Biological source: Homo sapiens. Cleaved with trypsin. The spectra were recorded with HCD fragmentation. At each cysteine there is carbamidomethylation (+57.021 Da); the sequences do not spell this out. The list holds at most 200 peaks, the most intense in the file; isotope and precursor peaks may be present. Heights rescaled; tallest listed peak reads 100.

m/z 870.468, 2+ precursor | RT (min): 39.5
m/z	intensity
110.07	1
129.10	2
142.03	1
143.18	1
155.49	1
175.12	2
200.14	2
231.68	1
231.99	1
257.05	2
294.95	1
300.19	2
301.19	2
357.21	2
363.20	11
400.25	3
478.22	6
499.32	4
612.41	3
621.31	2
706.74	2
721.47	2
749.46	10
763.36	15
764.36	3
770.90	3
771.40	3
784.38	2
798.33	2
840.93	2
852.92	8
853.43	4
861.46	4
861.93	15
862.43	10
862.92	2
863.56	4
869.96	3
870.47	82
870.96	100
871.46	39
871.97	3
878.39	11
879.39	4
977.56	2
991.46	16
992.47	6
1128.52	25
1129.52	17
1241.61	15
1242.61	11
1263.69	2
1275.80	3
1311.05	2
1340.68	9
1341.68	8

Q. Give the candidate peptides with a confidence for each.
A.
1. AKTVVLHIDGLDDTSR, confident, 99%

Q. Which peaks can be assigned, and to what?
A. 110.07 (immonium H); 175.12 (y1); 200.14 (b2); 300.19 (internal-TVV); 301.19 (b3); 363.20 (y3); 400.25 (b4); 478.22 (y4); 499.32 (b5); 612.41 (b6); 621.31 (y11++); 749.46 (b7); 763.36 (y7); 764.36 (y7 13C); 770.90 (y14++); 771.40 (y14++ 13C); 861.46 (p-H2O++); 870.47 (p++); 870.96 (p++ 13C); 871.46 (p++ 13C2); 878.39 (y8); 879.39 (y8 13C); 977.56 (b9); 991.46 (y9); 992.47 (y9 13C); 1128.52 (y10); 1129.52 (y10 13C); 1241.61 (y11); 1242.61 (y11 13C); 1340.68 (y12); 1341.68 (y12 13C)

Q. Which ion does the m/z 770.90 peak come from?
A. The ion y14++ accounts for m/z 770.90: the last 14 residues (TVVLHIDGLDDTSR), charge 2+.

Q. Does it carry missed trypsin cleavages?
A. Missed cleavage count: 1; located after K2.